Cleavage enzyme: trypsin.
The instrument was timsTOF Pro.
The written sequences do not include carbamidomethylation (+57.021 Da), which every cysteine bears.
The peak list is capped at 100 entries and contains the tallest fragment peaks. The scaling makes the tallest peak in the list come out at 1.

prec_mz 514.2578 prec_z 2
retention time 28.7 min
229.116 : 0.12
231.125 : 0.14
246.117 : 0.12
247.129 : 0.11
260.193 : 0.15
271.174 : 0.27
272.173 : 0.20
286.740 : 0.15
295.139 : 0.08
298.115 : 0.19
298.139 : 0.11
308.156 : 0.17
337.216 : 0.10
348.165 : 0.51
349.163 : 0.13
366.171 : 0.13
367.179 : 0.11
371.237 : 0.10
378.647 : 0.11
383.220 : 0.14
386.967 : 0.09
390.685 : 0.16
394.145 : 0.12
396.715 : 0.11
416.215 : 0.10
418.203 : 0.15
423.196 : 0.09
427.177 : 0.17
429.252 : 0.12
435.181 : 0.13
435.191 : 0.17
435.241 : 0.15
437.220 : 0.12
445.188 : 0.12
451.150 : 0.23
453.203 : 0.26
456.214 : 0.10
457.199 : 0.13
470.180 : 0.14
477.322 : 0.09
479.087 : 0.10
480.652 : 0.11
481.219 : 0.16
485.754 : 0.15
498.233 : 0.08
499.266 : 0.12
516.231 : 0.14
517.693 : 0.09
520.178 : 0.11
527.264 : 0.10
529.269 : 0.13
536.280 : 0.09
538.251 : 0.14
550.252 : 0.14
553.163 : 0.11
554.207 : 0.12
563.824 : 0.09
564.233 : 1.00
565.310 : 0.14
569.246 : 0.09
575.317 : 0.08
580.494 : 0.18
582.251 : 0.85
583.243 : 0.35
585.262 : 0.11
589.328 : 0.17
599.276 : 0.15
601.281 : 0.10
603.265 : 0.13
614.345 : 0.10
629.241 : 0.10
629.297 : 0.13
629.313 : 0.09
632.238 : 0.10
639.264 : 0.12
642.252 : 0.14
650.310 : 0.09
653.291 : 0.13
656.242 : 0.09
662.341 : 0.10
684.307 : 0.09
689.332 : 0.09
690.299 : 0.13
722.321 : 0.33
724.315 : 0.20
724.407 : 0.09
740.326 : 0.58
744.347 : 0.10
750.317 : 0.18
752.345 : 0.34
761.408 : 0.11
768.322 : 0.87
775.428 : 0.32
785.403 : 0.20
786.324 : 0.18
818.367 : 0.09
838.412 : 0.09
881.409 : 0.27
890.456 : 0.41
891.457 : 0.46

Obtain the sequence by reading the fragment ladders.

At charge 2+, a precursor m/z of 514.2578 gives a neutral mass of 1026.501 Da.

y-ion ladder, read starting at the C-terminus, from H2O plus a proton (19.018):
y2 260.193: +241.175 = a gap that could be K + L/I
y4 575.317: +315.124 = a gap that could be E + W
y5 662.341: +87.024 = S
y6 775.428: +113.087 = L/I
y7 890.456: +115.028 = D
Beyond the last y ion, up to the whole peptide (MH+): 137.05 = H

b series, N-terminal end first, starting from the mass of a proton (1.007):
b ion 366.171: +365.164 = an unread stretch
b ion 453.203: +87.032 = S
b ion 582.251: +129.048 = E
b ion 768.322: +186.071 = W
b ion 881.409: +113.087 = L/I
What remains between the final b ion and the whole peptide (MH+, less water)? 128.09 = K

The matched peptide is HDLSEWLK, calculated mass 1026.513 Da. Note that the steps do not separate L from I.

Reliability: 0.99
Peak identities:
y(2): 260.193
y(4): 575.317
y(5): 662.341
y(6): 775.428
y(7): 890.456
b(3): 366.171
b(4): 453.203
b(5): 582.251
b(6): 768.322
b(7): 881.409
y(3)-NH3: 429.252
y(7)-NH3^2+: 437.220
b(3)-H2O: 348.165
b(4)-H2O: 435.191
b(5)-H2O: 564.233
b(6)-H2O: 750.317
a(6): 740.326
internal-DLSE: 445.188